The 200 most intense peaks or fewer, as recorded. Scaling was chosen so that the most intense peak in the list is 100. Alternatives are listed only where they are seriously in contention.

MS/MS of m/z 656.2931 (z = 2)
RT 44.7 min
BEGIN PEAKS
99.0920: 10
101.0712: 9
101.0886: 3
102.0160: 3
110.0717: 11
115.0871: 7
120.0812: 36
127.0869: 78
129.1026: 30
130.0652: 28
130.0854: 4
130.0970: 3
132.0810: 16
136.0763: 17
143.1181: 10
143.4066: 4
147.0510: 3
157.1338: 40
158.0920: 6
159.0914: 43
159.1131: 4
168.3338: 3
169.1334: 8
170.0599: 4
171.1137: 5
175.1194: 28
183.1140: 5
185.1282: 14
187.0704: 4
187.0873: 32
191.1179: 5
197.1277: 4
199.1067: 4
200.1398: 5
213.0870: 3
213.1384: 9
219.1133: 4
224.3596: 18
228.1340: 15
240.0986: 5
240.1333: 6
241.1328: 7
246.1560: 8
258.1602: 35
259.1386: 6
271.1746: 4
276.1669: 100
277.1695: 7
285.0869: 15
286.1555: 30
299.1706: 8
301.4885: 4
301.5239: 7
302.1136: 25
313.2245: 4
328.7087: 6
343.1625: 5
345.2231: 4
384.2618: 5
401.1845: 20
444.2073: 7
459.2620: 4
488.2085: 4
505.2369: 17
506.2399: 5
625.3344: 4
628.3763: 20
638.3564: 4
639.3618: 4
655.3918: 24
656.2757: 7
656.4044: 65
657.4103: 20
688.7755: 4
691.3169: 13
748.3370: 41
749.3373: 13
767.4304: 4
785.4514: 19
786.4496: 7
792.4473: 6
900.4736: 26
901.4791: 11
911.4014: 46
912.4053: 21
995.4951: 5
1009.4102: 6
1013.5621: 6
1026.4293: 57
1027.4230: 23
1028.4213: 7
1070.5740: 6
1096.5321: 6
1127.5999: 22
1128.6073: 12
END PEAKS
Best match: VWDYGWGGDTR
Confidence: 99%
Runners-up: none
Modified residues: none; Cleavages seen: 7 of 10; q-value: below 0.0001; Source protein: Response regulator transcription factor (OGH68_20605, A0ABY6ICE2); Residues: 194-204; Measured neutral mass: 1310.572 Da
Fragment matches:
  136.08 Imm-Y
  158.09 y1-NH3
  159.09 Imm-W
  175.12 y1
  258.16 a2
  259.14 y2-NH3
  276.17 y2
  277.17 y2 isotope
  286.16 b2
  302.11 WD internal
  401.18 b3
  488.21 y5-NH3
  505.24 y5
  506.24 y5 isotope
  691.32 y6
  748.34 y7
  749.34 y7 isotope
  911.40 y8
  912.41 y8 isotope
  1009.41 y9-NH3
  1026.43 y9
Probably co-isolated: ALGGLDEPTLVAR (2+), giving b2 185.13, y2 246.16, b4 299.17, y3 345.22, y7 785.45, y8 900.47, y9 1013.56, y11 1127.60

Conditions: The biological source of the sample is Streptomyces peucetius subsp. caesius. The proteins underwent trypsin digestion. The fragmentation method was HCD, and the measurements were made on Q Exactive HF.